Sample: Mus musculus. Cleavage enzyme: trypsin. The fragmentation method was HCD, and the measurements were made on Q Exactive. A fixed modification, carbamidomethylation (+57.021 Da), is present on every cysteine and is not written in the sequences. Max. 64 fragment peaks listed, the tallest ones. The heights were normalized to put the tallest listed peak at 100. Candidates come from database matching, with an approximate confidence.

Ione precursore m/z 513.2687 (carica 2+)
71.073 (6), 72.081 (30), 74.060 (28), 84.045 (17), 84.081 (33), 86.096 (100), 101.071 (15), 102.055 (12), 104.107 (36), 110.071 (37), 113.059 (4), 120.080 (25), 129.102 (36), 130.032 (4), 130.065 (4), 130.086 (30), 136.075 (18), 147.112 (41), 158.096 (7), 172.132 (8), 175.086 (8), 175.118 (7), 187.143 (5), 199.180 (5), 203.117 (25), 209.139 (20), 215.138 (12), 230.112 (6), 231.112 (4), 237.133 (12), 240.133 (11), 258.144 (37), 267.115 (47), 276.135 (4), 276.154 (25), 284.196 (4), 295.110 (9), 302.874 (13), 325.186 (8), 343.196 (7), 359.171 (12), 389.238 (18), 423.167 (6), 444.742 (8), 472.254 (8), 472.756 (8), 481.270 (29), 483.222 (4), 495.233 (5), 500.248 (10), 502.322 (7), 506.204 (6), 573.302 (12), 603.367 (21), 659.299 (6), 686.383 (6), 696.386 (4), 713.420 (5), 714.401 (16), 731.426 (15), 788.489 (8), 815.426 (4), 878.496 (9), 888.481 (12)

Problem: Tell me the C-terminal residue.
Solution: That is lysine (K).

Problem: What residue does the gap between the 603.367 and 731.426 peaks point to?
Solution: The residue matching the gap of 128.059 is glutamine (Q), residue mass 128.059.

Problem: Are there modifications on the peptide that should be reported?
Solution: Yep: oxidation on M1 and deamidation on Q7.

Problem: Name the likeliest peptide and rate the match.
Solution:
* M(+15.99)FQTLIQ(+0.98)K, firm

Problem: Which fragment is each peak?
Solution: 74.060 is immonium T, 84.045 is immonium Q-NH3, 84.081 is immonium K-NH3, 86.096 is immonium L/I, 101.071 is immonium Q, 120.080 is immonium F, 129.102 is y1-H2O, 130.086 is y1-NH3, 147.112 is y1, 231.112 is b2-CH4SO, 258.144 is y2-H2O, 267.115 is a2, 276.154 is y2, 295.110 is b2, 325.186 is int(QTL-H2O), 343.196 is int(QTL), 359.171 is b3-CH4SO, 389.238 is y3, 423.167 is b3, 481.270 is precursor-CH4SO++, 502.322 is y4, 506.204 is b4-H2O, 573.302 is b5-CH4SO, 603.367 is y5, 686.383 is b6-CH4SO, 713.420 is y6-H2O, 714.401 is y6-NH3, 731.426 is y6, 815.426 is b7-CH4SO, 878.496 is y7

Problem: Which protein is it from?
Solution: ATP synthase F(0) complex subunit j, mitochondrial (Atp5mj, P56379), residues 1 to 8.